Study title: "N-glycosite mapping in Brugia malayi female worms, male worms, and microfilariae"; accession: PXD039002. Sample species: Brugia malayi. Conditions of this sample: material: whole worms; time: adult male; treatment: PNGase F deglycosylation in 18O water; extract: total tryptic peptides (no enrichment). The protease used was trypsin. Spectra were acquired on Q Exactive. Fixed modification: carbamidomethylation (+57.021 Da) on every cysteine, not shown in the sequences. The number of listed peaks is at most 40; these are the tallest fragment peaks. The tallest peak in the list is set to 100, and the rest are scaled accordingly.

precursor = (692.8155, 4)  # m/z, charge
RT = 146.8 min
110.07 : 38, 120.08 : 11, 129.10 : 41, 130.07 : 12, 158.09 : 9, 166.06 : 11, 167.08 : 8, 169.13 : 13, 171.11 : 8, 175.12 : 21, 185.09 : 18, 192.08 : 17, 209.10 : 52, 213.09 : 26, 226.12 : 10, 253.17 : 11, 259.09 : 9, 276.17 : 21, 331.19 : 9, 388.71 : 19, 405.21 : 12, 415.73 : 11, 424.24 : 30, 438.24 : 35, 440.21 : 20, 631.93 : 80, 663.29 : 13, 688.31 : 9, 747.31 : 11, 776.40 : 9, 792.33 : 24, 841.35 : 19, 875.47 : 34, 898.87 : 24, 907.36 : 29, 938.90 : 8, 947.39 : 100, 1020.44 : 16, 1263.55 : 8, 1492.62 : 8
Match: AHKPVQDVPDSTDDDKLDEEEETR
Estimated probability: 99%
Alternatives: none found
Modifications: none | Formula: C113H178N32O49 | Precursor error: -3.3 ppm | Matched intensity: 76% | Bonds covered: 14 of 23 | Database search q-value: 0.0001 | Source protein: Bm4944, isoform e (Bm4944, A0A0J9XV57) | Position in protein: 155-178 | Taxon: Brugia malayi | Observed mass: 2767.233 Da | Order taken from the database: A1-H2, K3-Q6, S11-T12, D13-K16
Peaks accounted for:
947.39 y16++
631.93 y16+++
209.10 b2
110.07 imm H
438.24 b8++
875.47 b8
907.36 y7
213.09 int(PD)
898.87 y15++
792.33 y6
276.17 y2
175.12 y1
440.21 int(PVQD)
388.71 b7++
841.35 y14++
185.09 int(PD-CO)
1020.44 y8
663.29 y5
405.21 y3
747.31 y12++
688.31 p-H2O++++
776.40 b7
259.09 int(EE)
331.19 b6++
158.09 y1-NH3